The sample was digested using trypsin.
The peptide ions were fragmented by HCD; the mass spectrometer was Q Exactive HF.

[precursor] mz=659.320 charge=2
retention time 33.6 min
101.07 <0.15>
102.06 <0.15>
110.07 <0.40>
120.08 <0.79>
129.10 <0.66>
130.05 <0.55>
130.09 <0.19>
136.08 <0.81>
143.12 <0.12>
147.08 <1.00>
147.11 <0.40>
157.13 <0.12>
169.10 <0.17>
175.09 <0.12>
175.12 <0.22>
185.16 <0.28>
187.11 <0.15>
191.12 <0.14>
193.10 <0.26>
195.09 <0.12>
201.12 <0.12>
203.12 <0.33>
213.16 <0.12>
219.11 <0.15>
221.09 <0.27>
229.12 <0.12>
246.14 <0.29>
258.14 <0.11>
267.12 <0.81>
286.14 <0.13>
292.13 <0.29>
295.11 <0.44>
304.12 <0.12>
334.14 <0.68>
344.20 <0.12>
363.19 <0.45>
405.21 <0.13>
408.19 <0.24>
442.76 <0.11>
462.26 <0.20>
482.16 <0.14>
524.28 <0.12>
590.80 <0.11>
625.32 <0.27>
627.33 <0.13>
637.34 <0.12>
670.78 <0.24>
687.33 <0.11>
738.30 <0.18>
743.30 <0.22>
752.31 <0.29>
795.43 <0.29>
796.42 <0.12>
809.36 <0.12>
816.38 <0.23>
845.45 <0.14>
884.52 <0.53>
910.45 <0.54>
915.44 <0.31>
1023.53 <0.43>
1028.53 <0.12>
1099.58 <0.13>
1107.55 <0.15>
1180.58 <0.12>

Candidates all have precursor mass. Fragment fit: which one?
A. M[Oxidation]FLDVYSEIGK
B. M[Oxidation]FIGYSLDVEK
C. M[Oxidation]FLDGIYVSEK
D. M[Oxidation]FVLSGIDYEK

Answer C: M[Oxidation]FLDGIYVSEK. Matched b and y ions per candidate: 6 for A, 5 for B, 9 for C and 3 for D.

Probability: 90%
Peak annotations:
immonium E	102.06
immonium F	120.08
y1-H2O	129.10
y1-NH3	130.09
immonium Y	136.08
y1	147.11
y2-H2O	258.14
a2	267.12
int. LDG	286.14
b2	295.11
b3-CH4SO	344.20
y3	363.19
b3	408.19
y4	462.26
y5	625.32
p-CH4SO^2+	627.33
y7	795.43
y8	910.45
y9	1023.53